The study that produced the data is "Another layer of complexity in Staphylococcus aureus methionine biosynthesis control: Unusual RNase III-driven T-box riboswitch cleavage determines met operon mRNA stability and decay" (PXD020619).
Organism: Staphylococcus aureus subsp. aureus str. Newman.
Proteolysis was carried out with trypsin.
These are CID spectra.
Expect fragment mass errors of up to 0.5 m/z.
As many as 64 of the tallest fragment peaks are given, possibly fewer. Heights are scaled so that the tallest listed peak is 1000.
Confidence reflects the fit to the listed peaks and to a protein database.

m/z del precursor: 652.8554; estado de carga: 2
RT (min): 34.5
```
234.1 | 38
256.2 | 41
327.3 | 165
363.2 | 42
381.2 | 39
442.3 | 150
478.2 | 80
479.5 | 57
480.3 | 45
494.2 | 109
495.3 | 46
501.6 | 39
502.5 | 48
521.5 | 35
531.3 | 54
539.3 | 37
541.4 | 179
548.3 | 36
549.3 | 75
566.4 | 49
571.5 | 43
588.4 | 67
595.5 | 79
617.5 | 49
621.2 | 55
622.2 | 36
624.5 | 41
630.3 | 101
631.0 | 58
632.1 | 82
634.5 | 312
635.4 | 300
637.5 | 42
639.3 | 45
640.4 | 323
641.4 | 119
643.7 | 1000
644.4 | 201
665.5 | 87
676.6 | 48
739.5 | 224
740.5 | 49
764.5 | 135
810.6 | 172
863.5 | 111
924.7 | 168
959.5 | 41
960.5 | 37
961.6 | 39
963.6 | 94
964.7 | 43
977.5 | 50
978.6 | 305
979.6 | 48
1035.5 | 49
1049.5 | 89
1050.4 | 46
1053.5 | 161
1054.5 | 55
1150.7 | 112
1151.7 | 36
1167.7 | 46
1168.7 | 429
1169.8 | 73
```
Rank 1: K[+8.0142]DENAVVVDATK[+8.0142]
How sure: high, 99%
Chemical formula: C42[13C]12H93N11[15N]4O21
Calculated mass: 1303.6954 Da
Mass error: +0.6 ppm
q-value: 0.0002
Protein's organism: Staphylococcus aureus
Measured neutral mass: 1303.696 Da
Matched peaks:
```
234.1 | 38 (b2-H2O)
256.2 | 41 (y2)
327.3 | 165 (y3)
363.2 | 42 (b3-H2O)
381.2 | 39 (b3)
442.3 | 150 (y4)
478.2 | 80 (b4-NH3)
479.5 | 57 (n/a)
480.3 | 45 (n/a)
494.2 | 109 (n/a)
495.3 | 46 (b4)
501.6 | 39 (n/a)
502.5 | 48 (n/a)
521.5 | 35 (n/a)
531.3 | 54 (n/a)
539.3 | 37 (n/a)
541.4 | 179 (y5)
548.3 | 36 (b5-H2O)
549.3 | 75 (b5-NH3)
566.4 | 49 (b5)
571.5 | 43 (n/a)
588.4 | 67 (n/a)
595.5 | 79 (n/a)
617.5 | 49 (n/a)
621.2 | 55 (n/a)
622.2 | 36 (n/a)
624.5 | 41 (n/a)
630.3 | 101 (n/a)
631.0 | 58 (n/a)
632.1 | 82 (n/a)
634.5 | 312 (n/a)
635.4 | 300 (n/a)
637.5 | 42 (a6)
639.3 | 45 (n/a)
640.4 | 323 (y6)
641.4 | 119 (y6 isotope)
643.7 | 1000 (precursor-H2O(2+))
644.4 | 201 (n/a)
665.5 | 87 (b6)
676.6 | 48 (n/a)
739.5 | 224 (y7)
740.5 | 49 (y7 isotope)
764.5 | 135 (b7)
810.6 | 172 (y8)
863.5 | 111 (b8)
924.7 | 168 (y9)
959.5 | 41 (n/a)
960.5 | 37 (n/a)
961.6 | 39 (b9-NH3)
963.6 | 94 (n/a)
964.7 | 43 (n/a)
977.5 | 50 (n/a)
978.6 | 305 (b9)
979.6 | 48 (b9 isotope)
1035.5 | 49 (n/a)
1049.5 | 89 (b10)
1050.4 | 46 (b10 isotope)
1053.5 | 161 (y10)
1054.5 | 55 (y10 isotope)
1150.7 | 112 (b11)
1151.7 | 36 (n/a)
1167.7 | 46 (n/a)
1168.7 | 429 (y11)
1169.8 | 73 (y11 isotope)
```